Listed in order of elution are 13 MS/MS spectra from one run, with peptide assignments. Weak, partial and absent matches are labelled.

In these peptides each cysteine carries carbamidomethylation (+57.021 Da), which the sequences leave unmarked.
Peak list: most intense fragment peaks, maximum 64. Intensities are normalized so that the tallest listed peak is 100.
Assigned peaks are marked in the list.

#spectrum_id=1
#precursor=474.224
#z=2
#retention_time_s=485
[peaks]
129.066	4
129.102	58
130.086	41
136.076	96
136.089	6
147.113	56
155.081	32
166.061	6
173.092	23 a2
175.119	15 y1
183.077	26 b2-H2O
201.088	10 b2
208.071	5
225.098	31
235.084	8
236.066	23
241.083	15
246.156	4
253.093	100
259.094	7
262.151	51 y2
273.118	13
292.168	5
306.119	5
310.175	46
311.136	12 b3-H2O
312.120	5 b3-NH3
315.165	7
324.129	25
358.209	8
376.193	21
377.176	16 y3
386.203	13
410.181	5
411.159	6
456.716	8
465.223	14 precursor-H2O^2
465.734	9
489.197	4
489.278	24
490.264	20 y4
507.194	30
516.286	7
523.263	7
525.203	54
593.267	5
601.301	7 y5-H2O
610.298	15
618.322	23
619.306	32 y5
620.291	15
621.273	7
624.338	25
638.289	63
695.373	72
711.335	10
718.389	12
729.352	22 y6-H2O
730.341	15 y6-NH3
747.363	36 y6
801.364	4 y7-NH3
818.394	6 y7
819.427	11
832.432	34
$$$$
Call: EAQELN(+0.98)SR
Chance of being right: 0.95
Mods: deamidation on N6
Bond coverage: 7 of 7
Residues the ladder does not order: none

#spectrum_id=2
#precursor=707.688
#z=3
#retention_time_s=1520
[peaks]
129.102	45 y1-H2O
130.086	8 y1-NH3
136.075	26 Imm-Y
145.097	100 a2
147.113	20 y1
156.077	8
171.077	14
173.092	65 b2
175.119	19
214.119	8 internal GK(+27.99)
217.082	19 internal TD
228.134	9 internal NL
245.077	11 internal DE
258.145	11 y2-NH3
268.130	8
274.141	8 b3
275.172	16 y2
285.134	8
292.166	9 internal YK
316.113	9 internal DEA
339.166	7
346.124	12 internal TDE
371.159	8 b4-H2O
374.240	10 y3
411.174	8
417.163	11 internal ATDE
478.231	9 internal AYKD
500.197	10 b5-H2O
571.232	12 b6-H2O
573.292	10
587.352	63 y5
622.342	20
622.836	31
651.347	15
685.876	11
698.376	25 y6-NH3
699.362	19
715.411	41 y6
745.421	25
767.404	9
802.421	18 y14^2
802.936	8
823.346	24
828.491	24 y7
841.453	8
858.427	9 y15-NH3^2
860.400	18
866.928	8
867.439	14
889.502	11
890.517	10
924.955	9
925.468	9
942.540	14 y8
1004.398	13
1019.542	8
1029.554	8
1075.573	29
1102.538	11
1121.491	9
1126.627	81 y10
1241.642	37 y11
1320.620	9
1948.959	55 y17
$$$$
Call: TATDEAYKDPSNLQGK(+27.99)VQK
Chance of being right: 0.90
Mods: formylation on K16
Bond coverage: 12 of 18
Residues the ladder does not order: T1-A2, D4-E5, A6-K8, P10-S11, G15-K16

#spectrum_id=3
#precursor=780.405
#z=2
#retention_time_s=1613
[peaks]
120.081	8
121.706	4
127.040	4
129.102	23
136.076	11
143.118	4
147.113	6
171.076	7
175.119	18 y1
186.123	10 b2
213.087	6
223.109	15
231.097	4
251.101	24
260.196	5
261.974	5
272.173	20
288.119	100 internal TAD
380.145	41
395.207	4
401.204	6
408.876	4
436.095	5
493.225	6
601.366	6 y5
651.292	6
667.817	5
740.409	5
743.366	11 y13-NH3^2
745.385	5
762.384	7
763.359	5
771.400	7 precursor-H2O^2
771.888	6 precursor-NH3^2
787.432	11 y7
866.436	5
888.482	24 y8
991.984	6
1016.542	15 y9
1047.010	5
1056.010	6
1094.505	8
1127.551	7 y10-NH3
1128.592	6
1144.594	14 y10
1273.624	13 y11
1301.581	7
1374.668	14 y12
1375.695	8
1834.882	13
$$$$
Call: GKTEQQTADQ(+0.98)LLAR
Chance of being right: 0.95
Mods: deamidation on Q10
Bond coverage: 8 of 13
Residues the ladder does not order: G1-K2, A8-D9, Q10-A13

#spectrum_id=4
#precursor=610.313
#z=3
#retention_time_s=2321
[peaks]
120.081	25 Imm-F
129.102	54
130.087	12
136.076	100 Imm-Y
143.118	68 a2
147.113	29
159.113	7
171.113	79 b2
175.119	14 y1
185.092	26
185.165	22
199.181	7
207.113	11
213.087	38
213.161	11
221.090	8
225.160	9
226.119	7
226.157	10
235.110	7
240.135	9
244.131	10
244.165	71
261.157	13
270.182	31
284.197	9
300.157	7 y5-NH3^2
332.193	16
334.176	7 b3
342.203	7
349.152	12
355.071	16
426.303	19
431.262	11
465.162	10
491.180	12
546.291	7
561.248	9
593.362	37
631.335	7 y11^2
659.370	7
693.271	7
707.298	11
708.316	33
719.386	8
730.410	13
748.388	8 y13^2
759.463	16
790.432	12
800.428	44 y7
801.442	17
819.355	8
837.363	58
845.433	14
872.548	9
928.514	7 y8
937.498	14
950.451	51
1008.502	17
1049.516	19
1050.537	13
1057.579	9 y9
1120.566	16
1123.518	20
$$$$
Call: GIYAYGFEKPSAIQQ(+0.98)R
Chance of being right: 0.45
Close rivals: GIYAYGFEKPSAIQ(+0.98)QR (0.25)
Localization is not certain.

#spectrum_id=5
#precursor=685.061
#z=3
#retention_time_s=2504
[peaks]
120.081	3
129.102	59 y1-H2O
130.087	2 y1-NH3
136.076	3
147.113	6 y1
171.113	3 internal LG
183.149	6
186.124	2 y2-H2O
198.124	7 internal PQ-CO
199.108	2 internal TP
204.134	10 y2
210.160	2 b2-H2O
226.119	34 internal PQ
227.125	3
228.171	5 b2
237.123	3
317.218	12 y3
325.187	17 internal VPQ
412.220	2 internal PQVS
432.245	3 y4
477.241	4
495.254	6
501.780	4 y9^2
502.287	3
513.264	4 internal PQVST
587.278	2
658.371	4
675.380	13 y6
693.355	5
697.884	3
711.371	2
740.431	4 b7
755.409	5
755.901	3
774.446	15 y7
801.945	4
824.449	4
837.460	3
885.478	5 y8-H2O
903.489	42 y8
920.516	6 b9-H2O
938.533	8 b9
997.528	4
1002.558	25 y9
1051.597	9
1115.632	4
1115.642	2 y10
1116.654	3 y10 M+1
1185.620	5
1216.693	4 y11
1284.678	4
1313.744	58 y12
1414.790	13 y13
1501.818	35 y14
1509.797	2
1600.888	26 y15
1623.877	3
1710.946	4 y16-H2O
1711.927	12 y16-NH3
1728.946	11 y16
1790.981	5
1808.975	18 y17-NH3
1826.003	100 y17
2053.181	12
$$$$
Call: KVPQVSTPTLVEVSRS(+27.99)LGK
Chance of being right: 0.80
Close rivals: KVPQVSTPTLVEVS(+27.99)RSLGK (0.05)
Localization is not certain.

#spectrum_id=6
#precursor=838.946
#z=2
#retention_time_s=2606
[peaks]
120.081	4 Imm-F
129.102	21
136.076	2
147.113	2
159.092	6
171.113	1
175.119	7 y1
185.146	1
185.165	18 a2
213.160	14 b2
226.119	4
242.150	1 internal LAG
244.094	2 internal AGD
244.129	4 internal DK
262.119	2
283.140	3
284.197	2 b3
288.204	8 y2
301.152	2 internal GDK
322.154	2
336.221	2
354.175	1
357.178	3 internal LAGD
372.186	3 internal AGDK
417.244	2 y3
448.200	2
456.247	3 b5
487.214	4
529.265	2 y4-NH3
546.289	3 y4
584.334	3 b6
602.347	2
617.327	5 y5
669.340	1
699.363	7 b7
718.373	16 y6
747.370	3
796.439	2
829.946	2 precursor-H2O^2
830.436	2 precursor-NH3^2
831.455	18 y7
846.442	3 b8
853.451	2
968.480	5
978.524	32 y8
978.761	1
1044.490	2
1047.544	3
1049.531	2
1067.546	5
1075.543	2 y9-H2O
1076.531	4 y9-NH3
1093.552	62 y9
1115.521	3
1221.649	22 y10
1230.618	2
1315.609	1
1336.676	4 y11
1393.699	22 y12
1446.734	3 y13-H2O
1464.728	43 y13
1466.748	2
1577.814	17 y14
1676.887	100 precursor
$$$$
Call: VLAGDKN(+0.98)FITAEELR
Chance of being right: 0.99
Mods: deamidation on N7
Bond coverage: 14 of 14
Residues the ladder does not order: none

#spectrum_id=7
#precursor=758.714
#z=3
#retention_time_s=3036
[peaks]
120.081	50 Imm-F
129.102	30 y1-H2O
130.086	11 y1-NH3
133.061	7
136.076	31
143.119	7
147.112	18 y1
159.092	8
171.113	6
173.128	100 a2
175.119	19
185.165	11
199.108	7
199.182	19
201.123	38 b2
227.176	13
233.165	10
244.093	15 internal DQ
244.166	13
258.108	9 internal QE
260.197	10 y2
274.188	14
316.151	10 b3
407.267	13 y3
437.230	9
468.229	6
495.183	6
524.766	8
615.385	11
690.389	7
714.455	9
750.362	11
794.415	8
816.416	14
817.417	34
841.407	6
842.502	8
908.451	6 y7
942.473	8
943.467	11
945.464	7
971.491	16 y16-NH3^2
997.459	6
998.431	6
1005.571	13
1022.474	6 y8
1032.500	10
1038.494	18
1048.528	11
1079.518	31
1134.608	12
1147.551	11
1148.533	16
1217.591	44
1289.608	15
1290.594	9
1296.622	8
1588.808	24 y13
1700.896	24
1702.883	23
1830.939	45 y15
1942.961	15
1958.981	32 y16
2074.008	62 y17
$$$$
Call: SLDQEIARPLENEN(+0.98)QEFLK
Chance of being right: 0.50
Close rivals: SLDQEIARPLENENQ(+0.98)EFLK (0.35); SLDQEIARPLEN(+0.98)ENQEFLK (0.10)
Localization is not certain.

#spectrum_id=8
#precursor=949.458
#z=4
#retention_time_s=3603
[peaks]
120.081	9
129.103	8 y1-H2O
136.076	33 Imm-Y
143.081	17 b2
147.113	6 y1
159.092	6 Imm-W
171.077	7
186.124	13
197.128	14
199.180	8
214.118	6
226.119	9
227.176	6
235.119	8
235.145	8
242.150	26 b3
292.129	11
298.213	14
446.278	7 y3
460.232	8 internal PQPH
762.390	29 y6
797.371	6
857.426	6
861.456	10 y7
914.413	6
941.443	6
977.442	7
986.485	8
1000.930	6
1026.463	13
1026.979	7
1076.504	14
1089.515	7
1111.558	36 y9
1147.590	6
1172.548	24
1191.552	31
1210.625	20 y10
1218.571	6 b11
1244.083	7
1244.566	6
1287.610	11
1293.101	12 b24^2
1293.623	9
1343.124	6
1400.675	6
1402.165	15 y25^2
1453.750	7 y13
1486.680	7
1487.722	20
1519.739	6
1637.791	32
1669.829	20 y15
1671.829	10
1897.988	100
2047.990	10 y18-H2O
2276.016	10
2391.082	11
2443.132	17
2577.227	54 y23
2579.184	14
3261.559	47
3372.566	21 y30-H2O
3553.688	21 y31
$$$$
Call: AAVYQPQPHPQ(+0.98)PPPYGHCVTDSGVVYSVGMQWLK
Chance of being right: 0.70
Close rivals: AAVYQ(+0.98)PQPHPQPPPYGHCVTDSGVVYSVGMQWLK (0.10); AAVYQPQ(+0.98)PHPQPPPYGHCVTDSGVVYSVGMQWLK (0.10)
Localization is not certain.

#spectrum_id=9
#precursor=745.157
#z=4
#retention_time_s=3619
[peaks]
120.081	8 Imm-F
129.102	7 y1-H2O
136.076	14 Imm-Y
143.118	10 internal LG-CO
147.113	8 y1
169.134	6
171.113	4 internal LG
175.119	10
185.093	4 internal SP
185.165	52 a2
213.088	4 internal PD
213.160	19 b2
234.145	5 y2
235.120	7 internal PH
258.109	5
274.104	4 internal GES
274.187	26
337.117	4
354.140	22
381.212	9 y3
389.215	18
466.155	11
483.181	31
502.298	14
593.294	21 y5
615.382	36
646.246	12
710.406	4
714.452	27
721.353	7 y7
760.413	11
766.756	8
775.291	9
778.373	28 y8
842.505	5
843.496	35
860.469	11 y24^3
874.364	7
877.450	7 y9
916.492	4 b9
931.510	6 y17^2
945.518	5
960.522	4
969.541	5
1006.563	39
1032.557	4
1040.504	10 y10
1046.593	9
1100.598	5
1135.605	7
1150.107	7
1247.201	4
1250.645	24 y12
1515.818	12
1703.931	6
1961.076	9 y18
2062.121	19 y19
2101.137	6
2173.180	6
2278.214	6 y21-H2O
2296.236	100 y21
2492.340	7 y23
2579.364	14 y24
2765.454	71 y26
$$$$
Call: VLGESPVPHTVLNLK(+14.02)EPLYVGGAPDFSK
Chance of being right: 0.65
Close rivals: VLGESPVPHTVLNLKE(+14.02)PLYVGGAPDFSK (0.20)
Localization is not certain.

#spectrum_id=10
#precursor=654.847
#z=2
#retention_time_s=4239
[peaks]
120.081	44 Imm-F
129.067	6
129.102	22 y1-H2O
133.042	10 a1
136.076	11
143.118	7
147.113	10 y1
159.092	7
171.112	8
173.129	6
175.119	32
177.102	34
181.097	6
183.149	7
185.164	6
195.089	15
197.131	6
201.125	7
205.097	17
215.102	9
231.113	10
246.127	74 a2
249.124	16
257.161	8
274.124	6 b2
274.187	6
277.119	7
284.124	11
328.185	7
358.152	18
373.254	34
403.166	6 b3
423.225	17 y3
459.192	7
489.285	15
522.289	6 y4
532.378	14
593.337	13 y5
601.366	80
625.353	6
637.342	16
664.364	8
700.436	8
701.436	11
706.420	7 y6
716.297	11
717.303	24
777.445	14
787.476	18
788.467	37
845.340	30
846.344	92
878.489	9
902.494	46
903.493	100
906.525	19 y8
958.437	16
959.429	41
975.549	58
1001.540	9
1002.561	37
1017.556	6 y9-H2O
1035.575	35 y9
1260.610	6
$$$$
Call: CIESLIAVFQ(+0.98)K
Chance of being right: 0.80

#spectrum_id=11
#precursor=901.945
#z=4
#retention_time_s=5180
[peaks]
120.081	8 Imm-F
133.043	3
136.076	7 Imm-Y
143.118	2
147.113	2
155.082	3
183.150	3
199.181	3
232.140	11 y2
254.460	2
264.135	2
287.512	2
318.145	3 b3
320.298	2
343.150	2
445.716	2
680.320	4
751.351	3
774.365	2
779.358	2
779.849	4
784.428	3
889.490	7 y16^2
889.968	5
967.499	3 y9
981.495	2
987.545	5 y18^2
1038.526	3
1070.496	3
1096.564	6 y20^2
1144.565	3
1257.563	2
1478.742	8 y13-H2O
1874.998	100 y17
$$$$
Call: GYPLPFDPEDPANSMVPPLAIMERPPPVMVN(+0.98)GR
Chance of being right: 0.55

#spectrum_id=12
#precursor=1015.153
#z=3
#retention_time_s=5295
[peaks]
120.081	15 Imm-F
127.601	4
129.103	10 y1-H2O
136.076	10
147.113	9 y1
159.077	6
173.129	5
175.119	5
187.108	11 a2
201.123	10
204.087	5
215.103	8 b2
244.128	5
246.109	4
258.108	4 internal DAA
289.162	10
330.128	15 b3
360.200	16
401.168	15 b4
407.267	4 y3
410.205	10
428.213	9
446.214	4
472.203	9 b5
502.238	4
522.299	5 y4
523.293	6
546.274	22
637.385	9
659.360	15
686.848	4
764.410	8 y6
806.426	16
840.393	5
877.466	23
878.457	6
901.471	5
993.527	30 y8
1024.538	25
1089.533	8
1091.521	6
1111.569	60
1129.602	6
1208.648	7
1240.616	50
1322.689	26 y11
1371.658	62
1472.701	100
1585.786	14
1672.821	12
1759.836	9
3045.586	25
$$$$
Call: DVDAAFMNKSDLEAN(+0.98)VDTLTQEIDFLK
Chance of being right: 0.45
Close rivals: DVDAAFMN(+0.98)KSDLEANVDTLTQEIDFLK (0.40)

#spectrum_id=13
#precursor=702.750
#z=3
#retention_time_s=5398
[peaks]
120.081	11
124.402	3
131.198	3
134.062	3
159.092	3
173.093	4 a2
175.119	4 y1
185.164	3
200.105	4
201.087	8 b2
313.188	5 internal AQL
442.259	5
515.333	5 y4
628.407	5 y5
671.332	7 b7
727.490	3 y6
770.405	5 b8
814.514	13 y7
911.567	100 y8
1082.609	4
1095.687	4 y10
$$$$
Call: AQ(+0.98)ASAQLVIQALPSVLINIR
Chance of being right: 0.70
Close rivals: AQASAQ(+0.98)LVIQALPSVLINIR (0.25)
Localization is not certain.

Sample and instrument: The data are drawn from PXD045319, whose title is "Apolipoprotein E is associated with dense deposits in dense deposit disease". Species sampled: Homo sapiens. Sample details: material: laser-microdissected glomeruli (FFPE kidney biopsy). The protease here was trypsin.